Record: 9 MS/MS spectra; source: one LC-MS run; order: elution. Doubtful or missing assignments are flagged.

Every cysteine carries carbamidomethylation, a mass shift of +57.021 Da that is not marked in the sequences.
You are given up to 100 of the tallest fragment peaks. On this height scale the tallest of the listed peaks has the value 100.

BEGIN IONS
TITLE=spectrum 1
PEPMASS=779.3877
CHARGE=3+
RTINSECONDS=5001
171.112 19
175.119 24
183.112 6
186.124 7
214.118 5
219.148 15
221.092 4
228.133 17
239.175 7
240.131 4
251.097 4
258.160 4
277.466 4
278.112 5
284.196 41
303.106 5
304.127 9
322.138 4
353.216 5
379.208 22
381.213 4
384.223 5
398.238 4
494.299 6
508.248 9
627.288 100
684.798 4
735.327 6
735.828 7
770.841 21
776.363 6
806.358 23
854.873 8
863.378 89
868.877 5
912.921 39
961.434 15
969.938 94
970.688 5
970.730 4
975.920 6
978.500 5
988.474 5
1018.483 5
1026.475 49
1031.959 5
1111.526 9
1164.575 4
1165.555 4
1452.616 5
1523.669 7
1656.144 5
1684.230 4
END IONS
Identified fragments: b2 (171.112) | y1 (175.119) | int NV-CO (186.124) | int NV (214.118) | int IN (228.133) | b3 (284.196) | y3 (379.208) | int GIIN (398.238) | b5-NH3 (494.299) | y4 (508.248) | y10^2+ (627.288) | y11^2+ (684.798) | y12^2+ (735.327) | y12^2+ isotope (735.828) | y13^2+ (770.841) | y6-NH3 (776.363) | y14^2+ (806.358) | y15-NH3^2+ (854.873) | y15^2+ (863.378) | y16^2+ (912.921) | y17-NH3^2+ (961.434) | y17^2+ (969.938) | y18^2+ (1026.475) | y20^2+ (1111.526) | y12-NH3 (1452.616) | y13-NH3 (1523.669)
Proposed peptides: {"IGIINVNAATDSCVNREEGFR picked at isotope +1": "99%"}
Share of listed intensity explained: 82%
Observed mass: 2335.141 Da (M+1 peak)

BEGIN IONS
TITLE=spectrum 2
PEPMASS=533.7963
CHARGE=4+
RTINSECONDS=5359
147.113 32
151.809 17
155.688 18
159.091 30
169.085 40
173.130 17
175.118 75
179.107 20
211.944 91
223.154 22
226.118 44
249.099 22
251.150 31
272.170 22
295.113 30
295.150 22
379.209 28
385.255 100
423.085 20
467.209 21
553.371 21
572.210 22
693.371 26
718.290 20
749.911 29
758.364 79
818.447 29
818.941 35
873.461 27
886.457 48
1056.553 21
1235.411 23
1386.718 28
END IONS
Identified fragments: y1 (175.118) | int HL-CO (223.154) | int PQ (226.118) | int HL (251.150) | y2 (272.170) | int QHL (379.209) | y3 (385.255) | y12^2+ (693.371) | y13^2+ (749.911) | y6 (758.364) | y14^2+ (818.447) | y14^2+ isotope (818.941) | b16^2+ (873.461) | y7 (886.457) | y9 (1056.553)
Proposed peptides: {"VGIPQHLSELGIKEEDLPR picked at isotope +2": "99%"}
Share of listed intensity explained: 55%
Observed mass: 2131.156 Da (M+2 peak)

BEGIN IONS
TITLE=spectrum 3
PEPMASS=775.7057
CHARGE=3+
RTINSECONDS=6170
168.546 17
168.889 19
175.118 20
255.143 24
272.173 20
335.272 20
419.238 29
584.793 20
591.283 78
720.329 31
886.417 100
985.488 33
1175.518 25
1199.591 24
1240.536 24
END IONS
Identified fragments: y1 (175.118) | y2-NH3 (255.143) | y2 (272.173) | y3 (419.238) | y5 (591.283) | y6 (720.329) | b8 (886.417) | b9 (985.488) | b11 (1199.591) | y10 (1240.536)
Proposed peptides: {"TVRDEDGLVVDYEIEGDFPR picked at isotope +1": "90%"}
Share of listed intensity explained: 79%
Observed mass: 2324.095 Da (M+1 peak)

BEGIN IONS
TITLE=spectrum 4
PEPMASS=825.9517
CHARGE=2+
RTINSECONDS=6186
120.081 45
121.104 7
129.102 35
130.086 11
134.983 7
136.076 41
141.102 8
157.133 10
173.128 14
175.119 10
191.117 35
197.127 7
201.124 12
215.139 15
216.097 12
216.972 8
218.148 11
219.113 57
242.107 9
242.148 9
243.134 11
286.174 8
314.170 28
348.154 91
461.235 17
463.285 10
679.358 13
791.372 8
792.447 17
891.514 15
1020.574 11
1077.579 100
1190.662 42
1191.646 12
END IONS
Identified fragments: no assignments
Proposed peptides: none found
Observed mass: 1649.889 Da

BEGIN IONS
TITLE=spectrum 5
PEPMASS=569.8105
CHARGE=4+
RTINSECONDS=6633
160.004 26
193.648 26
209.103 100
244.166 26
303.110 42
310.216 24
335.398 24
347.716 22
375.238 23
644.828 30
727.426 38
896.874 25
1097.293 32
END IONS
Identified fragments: b2 (209.103) | b11^2+ (644.828) | y7 (727.426)
Proposed peptides: {"AHPDWTIKPEIM[Oxidation]IPLVGDVK picked at isotope +1": "55%"}
Observed mass: 2275.213 Da (M+1 peak)

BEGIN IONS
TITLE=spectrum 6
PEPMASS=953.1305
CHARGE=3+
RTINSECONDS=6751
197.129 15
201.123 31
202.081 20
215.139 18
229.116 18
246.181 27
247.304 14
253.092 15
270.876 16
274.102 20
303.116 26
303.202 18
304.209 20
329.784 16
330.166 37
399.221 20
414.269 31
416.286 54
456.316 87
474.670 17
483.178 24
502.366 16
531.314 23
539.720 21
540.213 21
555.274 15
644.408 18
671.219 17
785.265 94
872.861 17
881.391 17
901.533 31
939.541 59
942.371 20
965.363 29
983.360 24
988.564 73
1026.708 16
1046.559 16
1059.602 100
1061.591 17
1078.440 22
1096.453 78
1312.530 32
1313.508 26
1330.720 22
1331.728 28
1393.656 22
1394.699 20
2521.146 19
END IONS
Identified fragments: int TL-H2O (197.129) | int SI (201.123) | int TL (215.139) | int DL (229.116) | y2 (246.181) | b2 (253.092) | int TGD (274.102) | y3 (303.202) | int LTD (330.166) | int IDLG (399.221) | y4 (416.286) | b9-H2O^2+ (483.178) | y5 (531.314) | b10-H2O^2+ (539.720) | b10-NH3^2+ (540.213) | b6 (671.219) | b7 (785.265) | y9 (901.533) | b9-H2O (965.363) | b9 (983.360) | y10 (988.564) | y11 (1059.602) | b10-H2O (1078.440) | b10 (1096.453) | b12 (1312.530) | y14 (1330.720) | y14 isotope (1331.728)
Proposed peptides: {"HDESSDNPTLTDLTGDVASGSIIDLGVK picked at isotope +1": "99%"}
Share of listed intensity explained: 63%
Observed mass: 2856.370 Da (M+1 peak)

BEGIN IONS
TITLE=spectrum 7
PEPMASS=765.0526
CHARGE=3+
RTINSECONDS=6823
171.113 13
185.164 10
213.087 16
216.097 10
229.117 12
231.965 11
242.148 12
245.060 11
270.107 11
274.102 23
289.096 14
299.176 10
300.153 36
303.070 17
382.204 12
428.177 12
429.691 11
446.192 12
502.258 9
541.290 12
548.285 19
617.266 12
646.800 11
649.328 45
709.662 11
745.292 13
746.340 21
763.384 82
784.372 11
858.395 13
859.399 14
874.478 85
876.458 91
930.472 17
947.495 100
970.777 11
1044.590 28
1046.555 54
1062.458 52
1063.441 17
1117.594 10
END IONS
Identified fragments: int AV (171.113) | int NT (216.097) | int DL (229.117) | int QI (242.148) | b3 (274.102) | int CQ (289.096) | int IAD (300.153) | b5-H2O (428.177) | b5 (446.192) | y4 (548.285) | y5 (649.328) | b8-H2O (745.292) | y6-NH3 (746.340) | y6 (763.384) | b9-H2O (858.395) | b9-H2O isotope (859.399) | y7 (876.458) | y8-NH3 (930.472) | y8 (947.495) | y9 (1046.555) | b11 (1062.458) | y10 (1117.594)
Proposed peptides: {"SGETADTTIADLAVALNTCQIK picked at isotope +1": "90%"}
Share of listed intensity explained: 68%
Observed mass: 2292.136 Da (M+1 peak)

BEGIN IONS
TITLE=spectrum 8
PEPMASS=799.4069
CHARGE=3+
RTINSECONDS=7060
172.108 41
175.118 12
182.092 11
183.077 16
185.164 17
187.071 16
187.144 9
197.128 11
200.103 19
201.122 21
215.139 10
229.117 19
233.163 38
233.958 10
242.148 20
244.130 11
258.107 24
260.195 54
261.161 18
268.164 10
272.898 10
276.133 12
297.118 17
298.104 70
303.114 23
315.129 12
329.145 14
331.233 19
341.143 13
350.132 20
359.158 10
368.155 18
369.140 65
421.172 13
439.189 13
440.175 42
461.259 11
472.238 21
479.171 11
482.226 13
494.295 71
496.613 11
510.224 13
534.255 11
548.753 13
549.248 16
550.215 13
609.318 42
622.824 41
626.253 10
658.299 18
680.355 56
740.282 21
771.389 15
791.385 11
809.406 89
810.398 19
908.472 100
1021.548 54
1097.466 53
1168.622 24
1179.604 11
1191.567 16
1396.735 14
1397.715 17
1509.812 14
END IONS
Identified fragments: a2 (172.108) | b2-H2O (182.092) | b2-NH3 (183.077) | int AD (187.071) | b2 (200.103) | int ID-CO (201.122) | int ID (229.117) | int LF-CO (233.163) | int DK (244.130) | int ADA (258.107) | y2 (260.195) | int LF (261.161) | b3-H2O (297.118) | b3-NH3 (298.104) | b3 (315.129) | int ADAA (329.145) | y3 (331.233) | int ADY (350.132) | b4-H2O (368.155) | b4-NH3 (369.140) | int ADYA (421.172) | b5-H2O (439.189) | b5-NH3 (440.175) | int DDKI (472.238) | y4 (494.295) | b6-H2O (510.224) | b11-H2O^2+ (548.753) | b11-NH3^2+ (549.248) | y5 (609.318) | y6 (680.355) | b8-H2O (740.282) | y7-H2O (791.385) | y7 (809.406) | y8 (908.472) | y9 (1021.548) | b11-NH3 (1097.466) | y10 (1168.622) | y12 (1396.735) | y13 (1509.812)
Proposed peptides: {"QADAAADDKIDLFLVEADYALK picked at isotope +1": "99%"}
Share of listed intensity explained: 76%
Observed mass: 2395.199 Da (M+1 peak)

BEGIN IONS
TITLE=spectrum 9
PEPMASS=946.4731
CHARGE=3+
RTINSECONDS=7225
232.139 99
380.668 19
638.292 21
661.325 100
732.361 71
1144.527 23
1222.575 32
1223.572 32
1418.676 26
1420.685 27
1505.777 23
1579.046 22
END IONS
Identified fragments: y2 (232.139) | y7 (661.325) | y8 (732.361) | b11 (1222.575) | b11 isotope (1223.572) | b13 (1418.676)
Proposed peptides: {"IPSYNQLFSGDPVWATLDVAGTGVDGR picked at isotope +2": "60%"}
Observed mass: 2836.397 Da (M+2 peak)

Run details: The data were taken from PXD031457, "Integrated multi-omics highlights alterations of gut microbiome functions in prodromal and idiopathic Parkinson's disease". Multi-omics study (metagenomics, metatranscriptomics, metabolomics and metaproteomics) of fecal microbiomes from people with Parkinson's disease, people with idiopathic REM sleep behaviour disorder (a prodrome of Parkinson's disease) and healthy controls. These runs are label-free metaproteomics of stool samples, aimed at functional differences of the gut microbiome between the groups. Conditions of this sample: organism: human gut metagenome; material: feces. The proteins underwent trypsin digestion. What were the spectra measured on? Q Exactive HF.